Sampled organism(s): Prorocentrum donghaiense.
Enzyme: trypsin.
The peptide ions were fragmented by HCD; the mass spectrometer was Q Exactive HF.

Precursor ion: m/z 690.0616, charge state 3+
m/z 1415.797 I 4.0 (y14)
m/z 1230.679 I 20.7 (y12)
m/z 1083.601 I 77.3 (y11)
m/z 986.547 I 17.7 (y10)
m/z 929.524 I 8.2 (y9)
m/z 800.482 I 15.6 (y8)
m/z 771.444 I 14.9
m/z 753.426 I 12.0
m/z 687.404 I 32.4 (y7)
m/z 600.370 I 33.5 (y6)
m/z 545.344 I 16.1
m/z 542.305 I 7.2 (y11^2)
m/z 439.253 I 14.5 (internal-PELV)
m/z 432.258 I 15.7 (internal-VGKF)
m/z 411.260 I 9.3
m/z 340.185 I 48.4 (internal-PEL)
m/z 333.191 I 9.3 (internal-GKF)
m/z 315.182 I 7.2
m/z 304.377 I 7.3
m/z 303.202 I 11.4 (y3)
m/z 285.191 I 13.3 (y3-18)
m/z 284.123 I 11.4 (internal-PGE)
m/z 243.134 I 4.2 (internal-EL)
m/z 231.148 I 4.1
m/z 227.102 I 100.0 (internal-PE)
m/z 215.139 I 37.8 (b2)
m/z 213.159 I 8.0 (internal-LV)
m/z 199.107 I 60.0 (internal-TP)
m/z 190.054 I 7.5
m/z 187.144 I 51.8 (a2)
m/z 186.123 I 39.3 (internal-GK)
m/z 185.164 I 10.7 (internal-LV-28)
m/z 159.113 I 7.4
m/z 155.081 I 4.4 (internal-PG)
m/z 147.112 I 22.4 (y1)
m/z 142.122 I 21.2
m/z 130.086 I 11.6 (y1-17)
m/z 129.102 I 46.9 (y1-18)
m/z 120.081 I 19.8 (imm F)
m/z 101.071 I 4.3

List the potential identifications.
ITPELVGKFPGEISPSLGVK
ID confidence: 99%
Other possibilities: none close

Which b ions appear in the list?
b2.